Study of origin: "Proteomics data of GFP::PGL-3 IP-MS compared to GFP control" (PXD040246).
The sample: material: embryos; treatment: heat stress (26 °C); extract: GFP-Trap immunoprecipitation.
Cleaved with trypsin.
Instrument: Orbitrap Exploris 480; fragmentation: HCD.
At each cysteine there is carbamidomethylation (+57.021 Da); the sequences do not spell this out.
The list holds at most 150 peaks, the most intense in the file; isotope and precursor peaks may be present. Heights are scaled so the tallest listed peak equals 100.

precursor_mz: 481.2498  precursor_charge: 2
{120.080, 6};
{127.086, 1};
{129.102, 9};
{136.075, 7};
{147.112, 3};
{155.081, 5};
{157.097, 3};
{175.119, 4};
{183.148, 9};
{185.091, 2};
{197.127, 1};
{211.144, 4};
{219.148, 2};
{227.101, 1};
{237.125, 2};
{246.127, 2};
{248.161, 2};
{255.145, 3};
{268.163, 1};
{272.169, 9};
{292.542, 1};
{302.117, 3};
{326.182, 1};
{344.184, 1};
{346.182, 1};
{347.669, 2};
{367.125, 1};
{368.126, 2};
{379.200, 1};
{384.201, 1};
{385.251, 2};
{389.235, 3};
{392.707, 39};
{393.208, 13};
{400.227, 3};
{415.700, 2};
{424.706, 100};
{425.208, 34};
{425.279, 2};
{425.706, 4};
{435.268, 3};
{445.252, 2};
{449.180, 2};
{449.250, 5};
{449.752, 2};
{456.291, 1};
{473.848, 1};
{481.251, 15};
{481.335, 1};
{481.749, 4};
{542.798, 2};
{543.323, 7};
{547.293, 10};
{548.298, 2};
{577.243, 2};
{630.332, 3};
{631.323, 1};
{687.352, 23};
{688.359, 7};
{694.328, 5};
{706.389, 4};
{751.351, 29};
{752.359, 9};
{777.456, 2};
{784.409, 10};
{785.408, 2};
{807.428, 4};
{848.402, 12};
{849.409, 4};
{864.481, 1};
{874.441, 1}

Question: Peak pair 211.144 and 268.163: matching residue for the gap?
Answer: The residue mass of glycine (G) is 57.021, which matches the gap of 57.019.

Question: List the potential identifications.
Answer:
  LPGM[Oxidation]FQPR, almost certain

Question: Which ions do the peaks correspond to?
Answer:
424.706 y7^2
392.707 y7-CH4SO^2
425.208 y7^2 iso1
751.351 y6
687.352 y6-CH4SO
393.208 y7-CH4SO^2 iso1
848.402 y7
547.293 y4
784.409 y7-CH4SO
752.359 y6 iso1
183.148 a2
272.169 y2
688.359 y6-CH4SO iso1
120.080 imm(F)
694.328 y5
449.250 prec-CH4SO^2
155.081 internal PG
211.144 b2
849.409 y7 iso1
425.706 y7^2 iso2
175.119 y1
400.227 y3
630.332 y5-CH4SO
302.117 internal PGM[Oxidation]
255.145 y2-NH3
785.408 y7-CH4SO iso1
548.298 y4 iso1
347.669 y5^2
449.180 internal PGM[Oxidation]F
577.243 internal PGM[Oxidation]FQ
449.752 prec-CH4SO^2 iso1
268.163 b3
127.086 internal PG-CO

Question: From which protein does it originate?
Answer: T-complex protein 1 subunit beta (cct-2, P47207), residues 217 to 224.

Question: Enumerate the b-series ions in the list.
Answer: b2 and b3.